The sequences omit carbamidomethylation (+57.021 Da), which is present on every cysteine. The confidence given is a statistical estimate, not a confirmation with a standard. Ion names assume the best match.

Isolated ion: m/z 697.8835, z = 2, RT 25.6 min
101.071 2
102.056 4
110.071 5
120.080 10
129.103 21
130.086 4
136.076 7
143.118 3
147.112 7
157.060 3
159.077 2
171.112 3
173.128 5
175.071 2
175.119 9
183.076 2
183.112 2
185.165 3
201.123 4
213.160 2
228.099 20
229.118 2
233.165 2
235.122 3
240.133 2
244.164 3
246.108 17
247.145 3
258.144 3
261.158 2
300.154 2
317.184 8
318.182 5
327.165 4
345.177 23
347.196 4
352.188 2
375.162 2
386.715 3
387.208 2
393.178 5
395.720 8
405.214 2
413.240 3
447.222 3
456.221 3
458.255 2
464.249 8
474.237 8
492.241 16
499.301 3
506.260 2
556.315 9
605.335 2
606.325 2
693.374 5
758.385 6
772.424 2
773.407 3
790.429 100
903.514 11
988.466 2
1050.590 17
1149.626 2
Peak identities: y(1) 175.119, y(5) 499.301, y(6) 556.315, y(7) 693.374, y(7)^2 347.196, y(8) 790.429, y(8)^2 395.720, y(9) 903.514, y(10) 1050.590, b(2) 175.071, b(3) 246.108, b(4) 345.177, b(5) 492.241, b(6) 605.335, y(8)-NH3 773.407, y(8)-NH3^2 387.208, b(2)-H2O 157.060, b(3)-H2O 228.099, b(4)-H2O 327.165, b(5)-H2O 474.237, a(4) 317.184, a(5) 464.249, AV-CO internal 143.118, SA internal 159.077, AV internal 171.112, FI-CO internal 233.165, SAV-H2O internal 240.133, VF internal 247.145, SAV internal 258.144, FI internal 261.158, AVF internal 318.182, SAVF internal 405.214, imm H 110.071, imm F 120.080
Ranking:
1) SSAVFIPHGPGAVR (99%)
Modifications: none
Theoretical neutral mass: 1393.7466 Da
Precursor error: +4.2 ppm
Matched intensity: 74%
Precursor neutral mass: 1393.752 Da
Residues the ladder does not order: P10-V13

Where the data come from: The material is from Arabidopsis thaliana. Conditions of this sample: strain: Col-0; material: seedling nuclei; time: 15-day-old seedlings; medium: MS medium with 1% sucrose; extract: nuclear protein extract. Enzyme used for proteolysis: trypsin. Tandem mass spectra were obtained on Q Exactive Plus.